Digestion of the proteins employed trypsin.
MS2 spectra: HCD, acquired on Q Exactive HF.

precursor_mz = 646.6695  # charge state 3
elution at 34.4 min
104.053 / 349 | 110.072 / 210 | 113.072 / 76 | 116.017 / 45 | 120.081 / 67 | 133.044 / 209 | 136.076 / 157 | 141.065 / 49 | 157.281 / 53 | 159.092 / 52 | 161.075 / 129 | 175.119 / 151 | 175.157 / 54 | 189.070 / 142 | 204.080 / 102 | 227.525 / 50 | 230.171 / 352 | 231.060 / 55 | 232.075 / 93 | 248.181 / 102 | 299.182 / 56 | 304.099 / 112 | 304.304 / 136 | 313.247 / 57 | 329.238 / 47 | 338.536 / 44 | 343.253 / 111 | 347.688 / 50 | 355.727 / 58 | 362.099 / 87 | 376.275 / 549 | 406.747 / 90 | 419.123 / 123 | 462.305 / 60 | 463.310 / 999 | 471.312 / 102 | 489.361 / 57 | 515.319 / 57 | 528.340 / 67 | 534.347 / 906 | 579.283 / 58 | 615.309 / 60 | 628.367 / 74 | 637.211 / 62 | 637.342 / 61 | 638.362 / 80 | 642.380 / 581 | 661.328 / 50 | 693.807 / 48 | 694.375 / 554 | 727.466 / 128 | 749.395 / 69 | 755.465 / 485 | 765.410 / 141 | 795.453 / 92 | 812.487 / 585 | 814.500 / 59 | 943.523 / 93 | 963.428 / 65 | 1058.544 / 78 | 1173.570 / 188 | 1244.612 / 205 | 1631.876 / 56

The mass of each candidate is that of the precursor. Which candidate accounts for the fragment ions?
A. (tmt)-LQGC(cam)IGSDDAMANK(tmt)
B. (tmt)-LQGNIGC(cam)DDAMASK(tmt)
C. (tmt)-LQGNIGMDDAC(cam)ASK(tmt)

It is C, (tmt)-LQGNIGMDDAC(cam)ASK(tmt).

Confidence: 99%
Peak identities:
M immonium: 104.053
C(cam) immonium: 133.044
internal-GM-CO: 161.075
internal-GM: 189.070
internal-AC(cam)-CO: 204.080
tag ion: 230.171
internal-DD: 231.060
internal-AC(cam): 232.075
b1: 343.253
y4^2+: 347.688
internal-MDD: 362.099
y1: 376.275
internal-GMDD: 419.123
y2: 463.310
b2: 471.312
b3: 528.340
y3: 534.347
b4: 642.380
y4: 694.375
a5: 727.466
b5: 755.465
y5: 765.410
b6-NH3: 795.453
b6: 812.487
b7: 943.523
b8: 1058.544
b9: 1173.570
b10: 1244.612